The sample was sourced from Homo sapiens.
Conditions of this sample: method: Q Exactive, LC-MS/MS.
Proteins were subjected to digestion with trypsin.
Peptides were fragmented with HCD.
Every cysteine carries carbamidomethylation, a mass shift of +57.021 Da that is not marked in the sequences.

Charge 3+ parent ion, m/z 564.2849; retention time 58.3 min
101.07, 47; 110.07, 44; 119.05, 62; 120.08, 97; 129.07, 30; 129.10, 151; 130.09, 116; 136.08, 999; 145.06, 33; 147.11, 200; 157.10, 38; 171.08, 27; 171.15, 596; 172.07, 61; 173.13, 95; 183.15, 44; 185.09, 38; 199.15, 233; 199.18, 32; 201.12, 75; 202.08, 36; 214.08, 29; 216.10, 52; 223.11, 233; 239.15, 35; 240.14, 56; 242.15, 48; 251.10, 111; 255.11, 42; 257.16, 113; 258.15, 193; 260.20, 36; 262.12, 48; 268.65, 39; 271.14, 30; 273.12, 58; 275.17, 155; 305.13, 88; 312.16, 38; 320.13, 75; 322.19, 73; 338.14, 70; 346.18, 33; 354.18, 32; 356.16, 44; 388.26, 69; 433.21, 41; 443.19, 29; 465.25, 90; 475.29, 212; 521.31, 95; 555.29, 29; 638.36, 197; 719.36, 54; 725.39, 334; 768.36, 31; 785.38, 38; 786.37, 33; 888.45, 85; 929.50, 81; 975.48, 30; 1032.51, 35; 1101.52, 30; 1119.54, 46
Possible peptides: {"VVGNTTSGSYSYSIQK": "near certain, 99%"}
Molecular formula: C73H115N19O27; Cleavages seen: 11 of 15; Species: Homo sapiens; Precursor neutral mass: 1689.833 Da; Order not shown by the fragments: G3-T6
Fragment annotation:
101.07, 47 Q immonium; 110.07, 44 ?; 119.05, 62 ?; 120.08, 97 ?; 129.07, 30 ?; 129.10, 151 y1-H2O+; 130.09, 116 y1-NH3+; 136.08, 999 Y immonium; 145.06, 33 int SG; 147.11, 200 y1+; 157.10, 38 int VG; 171.08, 27 ?; 171.15, 596 a2+; 172.07, 61 int GN; 173.13, 95 int SI-CO; 183.15, 44 ?; 185.09, 38 ?; 199.15, 233 b2+; 199.18, 32 ?; 201.12, 75 int SI; 202.08, 36 ?; 214.08, 29 ?; 216.10, 52 int NT; 223.11, 233 int SY-CO; 239.15, 35 ?; 240.14, 56 ?; 242.15, 48 int IQ; 251.10, 111 int SY; 255.11, 42 int GNT-H2O; 257.16, 113 y2-H2O+; 258.15, 193 y2-NH3+; 260.20, 36 ?; 262.12, 48 ?; 268.65, 39 ?; 271.14, 30 int VGN; 273.12, 58 int GNT; 275.17, 155 y2+; 305.13, 88 ?; 312.16, 38 ?; 320.13, 75 ?; 322.19, 73 ?; 338.14, 70 ?; 346.18, 33 ?; 354.18, 32 ?; 356.16, 44 ?; 388.26, 69 y3+; 433.21, 41 ?; 443.19, 29 ?; 465.25, 90 ?; 475.29, 212 y4+; 521.31, 95 ?; 555.29, 29 b6-NH3+; 638.36, 197 y5+; 719.36, 54 ?; 725.39, 334 y6+; 768.36, 31 ?; 785.38, 38 b9-H2O+; 786.37, 33 b9-NH3+; 888.45, 85 y7+; 929.50, 81 ?; 975.48, 30 y8+; 1032.51, 35 y9+; 1101.52, 30 y10-H2O+; 1119.54, 46 y10+